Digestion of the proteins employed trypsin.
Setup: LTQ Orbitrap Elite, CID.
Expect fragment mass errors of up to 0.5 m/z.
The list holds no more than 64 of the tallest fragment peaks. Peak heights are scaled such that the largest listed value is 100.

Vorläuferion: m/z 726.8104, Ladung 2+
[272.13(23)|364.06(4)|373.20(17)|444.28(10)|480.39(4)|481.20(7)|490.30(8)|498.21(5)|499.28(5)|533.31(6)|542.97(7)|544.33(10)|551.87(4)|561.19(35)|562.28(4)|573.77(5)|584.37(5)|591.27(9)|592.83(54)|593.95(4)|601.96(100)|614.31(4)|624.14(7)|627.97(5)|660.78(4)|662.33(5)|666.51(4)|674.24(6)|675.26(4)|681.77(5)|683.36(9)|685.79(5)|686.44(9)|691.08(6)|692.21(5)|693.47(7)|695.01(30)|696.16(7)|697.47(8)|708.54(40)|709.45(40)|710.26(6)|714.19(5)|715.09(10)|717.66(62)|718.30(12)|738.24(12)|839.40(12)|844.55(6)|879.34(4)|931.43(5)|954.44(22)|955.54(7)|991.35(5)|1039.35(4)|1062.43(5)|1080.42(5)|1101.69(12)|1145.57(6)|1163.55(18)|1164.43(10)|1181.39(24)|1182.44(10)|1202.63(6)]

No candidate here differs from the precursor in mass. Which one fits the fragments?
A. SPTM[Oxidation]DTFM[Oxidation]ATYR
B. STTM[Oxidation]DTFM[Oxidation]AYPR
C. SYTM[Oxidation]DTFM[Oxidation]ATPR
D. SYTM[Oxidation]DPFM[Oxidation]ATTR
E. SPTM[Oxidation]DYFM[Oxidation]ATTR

SYTM[Oxidation]DTFM[Oxidation]ATPR, listed as C.

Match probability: 99%
Peak annotations: 272.13 y2+; 373.20 y3+; 444.28 y4+; 481.20 b4-H2O+; 499.28 b4+; 591.27 y5+; 592.83 y10-H2O++; 601.96 y10++; 614.31 b5+; 683.36 y11++; 715.09 b6+; 717.66 precursor-H2O++; 738.24 y6+; 839.40 y7+; 954.44 y8+; 955.54 y8+ iso1; 991.35 b8-H2O+; 1062.43 b9-H2O+; 1080.42 b9+; 1163.55 b10-H2O+; 1164.43 b10-H2O+ iso1; 1181.39 b10+; 1182.44 b10+ iso1; 1202.63 y10+